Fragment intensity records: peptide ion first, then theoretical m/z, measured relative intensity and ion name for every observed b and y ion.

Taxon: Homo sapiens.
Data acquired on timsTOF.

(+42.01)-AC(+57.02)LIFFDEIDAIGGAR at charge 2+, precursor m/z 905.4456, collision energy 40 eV
[360.199,70][y(4)] [387.170,53][b(3)] [473.283,100][y(5)]
[500.254,81][b(4)] [544.320,77][y(6)] [647.322,66][b(5)]
[659.347,28][y(7)] [772.431,58][y(8)] [794.391,48][b(6)]
[901.474,78][y(9)] [1016.501,65][y(10)] [1038.460,33][b(8)]
[1163.569,80][y(11)] [1266.571,30][b(10)] [1310.638,29][y(12)]
[1337.608,84][b(11)] [1423.722,41][y(13)]

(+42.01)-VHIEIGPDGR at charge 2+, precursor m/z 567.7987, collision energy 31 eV
[232.140,52][y(2)] [279.145,41][b(2)] [392.229,96][b(3)]
[444.220,41][y(4)] [501.242,83][y(5)] [521.272,55][b(4)]
[614.326,33][y(6)] [634.356,100][b(5)] [743.368,73][y(7)]
[856.452,51][y(8)] [903.457,41][b(8)] [960.479,29][b(9)]

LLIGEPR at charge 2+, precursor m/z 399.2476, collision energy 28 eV
[227.175,26][b(2)] [272.172,34][y(2)] [458.236,69][y(4)]
[571.320,100][y(5)] [684.404,53][y(6)]

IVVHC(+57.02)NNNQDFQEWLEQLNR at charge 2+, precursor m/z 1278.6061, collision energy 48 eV
[449.287,97][b(4)] [659.347,66][y(5)] [772.431,48][y(6)]
[958.510,100][y(7)] [1087.553,45][y(8)] [1215.612,38][y(9)]

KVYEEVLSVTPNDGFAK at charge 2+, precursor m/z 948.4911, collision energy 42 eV
[422.240,64][y(4)] [520.277,47][b(4)] [649.319,100][b(5)]
[748.362,41][y(7)] [748.388,44][b(6)] [849.410,54][y(8)]
[861.472,30][b(7)] [948.479,80][y(9)] [948.504,61][b(8)]
[1035.510,50][y(10)] [1047.572,47][b(9)] [1148.595,24][y(11)]
[1148.620,21][b(10)]